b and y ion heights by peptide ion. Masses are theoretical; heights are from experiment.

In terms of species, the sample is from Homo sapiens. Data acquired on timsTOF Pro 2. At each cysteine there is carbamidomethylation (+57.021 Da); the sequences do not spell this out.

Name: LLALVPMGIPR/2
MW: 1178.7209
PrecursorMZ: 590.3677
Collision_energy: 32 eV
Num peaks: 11
227.175 338 b2
298.213 524 b3
411.297 360 b4
442.277 235 y4
510.365 341 b5
573.318 189 y5
670.370 999 y6
769.439 454 y7
882.523 308 y8
953.560 294 y9
1066.644 174 y10

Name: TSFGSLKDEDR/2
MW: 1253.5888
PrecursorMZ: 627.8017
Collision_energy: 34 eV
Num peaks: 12
419.188 999 y3
480.209 556 b5
534.215 760 y4
593.293 668 b6
662.310 633 y5
775.394 872 y6
836.415 633 b8
919.448 661 y8
965.457 422 b9
1066.516 302 y9
1080.484 436 b10
1153.548 471 y10

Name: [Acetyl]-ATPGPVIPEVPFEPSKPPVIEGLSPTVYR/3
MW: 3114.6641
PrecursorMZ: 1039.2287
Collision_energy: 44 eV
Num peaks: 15
215.103 411 b2
369.177 999 b4
565.298 399 b6
678.382 249 b7
714.398 399 y13^2
722.383 466 y6
870.488 482 y16^2
892.489 525 y8
893.475 241 b17^2
1003.546 415 b10
1057.070 344 y19^2
1219.652 801 y22^2
1276.194 438 y23^2
1374.255 482 y25^2
1451.292 75 y27^2

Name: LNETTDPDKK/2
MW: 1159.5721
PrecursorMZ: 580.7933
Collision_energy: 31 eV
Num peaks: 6
275.208 999 y2
487.287 443 y4
674.299 746 b6
804.410 859 y7
933.452 310 y8
1047.495 542 y9

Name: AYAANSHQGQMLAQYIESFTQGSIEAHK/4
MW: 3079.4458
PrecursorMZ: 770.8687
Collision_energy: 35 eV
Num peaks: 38
235.108 290 b2
284.172 432 y2
306.145 731 b3
371.198 571 y7^2
485.751 601 y9^2
514.731 584 b10^2
559.285 649 y10^2
580.251 493 b11^2
602.801 644 y11^2
636.793 536 b12^2
667.323 999 y12^2
684.367 588 y6
723.865 761 y13^2
736.341 791 b14^2
741.389 874 y7
805.396 818 y14^2
817.873 445 b15^2
843.374 281 b8
869.426 195 y15^2
869.448 441 y8
874.415 350 b16^2
904.944 588 y16^2
938.936 411 b17^2
961.486 445 y17^2
970.495 238 y9
1027.007 359 y18^2
1028.454 484 b10
1117.564 454 y10
1119.547 860 y20^2
1159.495 480 b11
1183.576 363 y21^2
1199.050 484 b22^2
1204.596 355 y11
1272.579 260 b12
1333.638 726 y12
1343.616 355 b13
1446.722 389 y13
1634.738 432 b15

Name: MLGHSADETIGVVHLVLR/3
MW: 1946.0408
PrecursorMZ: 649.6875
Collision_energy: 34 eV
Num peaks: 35
245.132 615 b2
288.203 453 y2
302.153 348 b3
319.211 498 y5^2
368.745 429 y6^2
387.271 570 y3
439.212 275 b4
446.790 688 y8^2
471.703 627 b9^2
500.355 461 y4
503.332 36 y9^2
526.244 218 b5
528.245 348 b10^2
556.756 607 b11^2
597.281 477 b6
606.290 44 b12^2
618.377 299 y11^2
637.414 805 y5
675.891 643 y12^2
711.409 251 y13^2
724.354 797 b14^2
736.483 930 y6
754.925 534 y14^2
835.551 421 y7
841.351 999 b8
851.965 554 y16^2
886.972 538 b17^2
892.573 372 y8
908.507 582 y17^2
942.399 780 b9
1005.657 421 y9
1055.483 421 b10
1106.704 40 y10
1112.504 247 b11
1211.573 348 b12

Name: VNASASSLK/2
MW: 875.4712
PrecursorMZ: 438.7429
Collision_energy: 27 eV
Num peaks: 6
347.229 172 y3
434.261 364 y4
505.298 479 y5
592.330 532 y6
663.367 999 y7
777.410 547 y8

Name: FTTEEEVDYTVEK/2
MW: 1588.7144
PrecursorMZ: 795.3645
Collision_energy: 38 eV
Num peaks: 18
276.155 505 y2
375.224 494 y3
476.271 666 y4
479.214 475 b4
608.256 999 b5
639.335 387 y5
737.299 295 b6
754.362 543 y6
836.367 306 b7
853.430 402 y7
951.394 371 b8
982.473 693 y8
1111.515 850 y9
1215.505 280 b10
1240.558 509 y10
1341.606 321 y11
1442.653 283 y12
1443.616 199 b12

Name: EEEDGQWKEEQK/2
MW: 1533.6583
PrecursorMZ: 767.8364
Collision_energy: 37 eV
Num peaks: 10
503.162 715 b4
533.257 439 y4
560.183 739 b5
688.242 641 b6
847.431 430 y6
1032.511 569 y8
1147.538 999 y9
1260.501 837 b10
1276.580 414 y10
1388.560 699 b11

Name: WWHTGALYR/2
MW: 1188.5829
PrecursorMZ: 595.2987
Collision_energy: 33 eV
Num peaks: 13
338.182 139 y2
373.166 150 b2
451.266 214 y3
510.225 289 b3
522.303 130 y4
579.325 999 y5
611.273 151 b4
680.373 696 y6
739.331 82 b6
817.432 970 y7
852.415 58 b7
1003.511 71 y8
1015.478 117 b8

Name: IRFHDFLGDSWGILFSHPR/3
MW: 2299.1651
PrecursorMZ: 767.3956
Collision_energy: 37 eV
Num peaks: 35
272.172 560 y2
335.177 923 b5^2
409.231 934 y3
435.253 252 y7^2
496.263 641 y4
551.277 686 b9^2
554.320 177 b4
556.804 535 y9^2
594.793 651 b10^2
600.320 494 y10^2
643.331 631 y5
657.833 540 y11^2
669.347 439 b5
687.833 726 b11^2
716.344 681 b12^2
756.415 424 y6
772.886 620 b13^2
816.415 646 b6
816.420 782 y14^2
829.428 903 b14^2
869.499 474 y7
902.962 943 b15^2
926.521 782 y8
929.499 469 b7
986.521 626 b8
1015.008 999 b17^2
1015.997 540 y17^2
1101.548 500 b9
1112.600 197 y9
1188.580 419 b10
1199.632 444 y10
1314.659 267 y11
1371.680 429 y12
1374.659 252 b11
1544.765 429 b13

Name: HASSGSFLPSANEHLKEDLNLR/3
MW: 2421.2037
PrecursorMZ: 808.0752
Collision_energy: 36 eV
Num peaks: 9
296.135 943 b3
440.189 692 b5
633.844 929 y10^2
759.400 398 y6
818.426 168 y14^2
874.968 999 y15^2
971.458 719 b10
1538.792 461 y13
1635.845 293 y14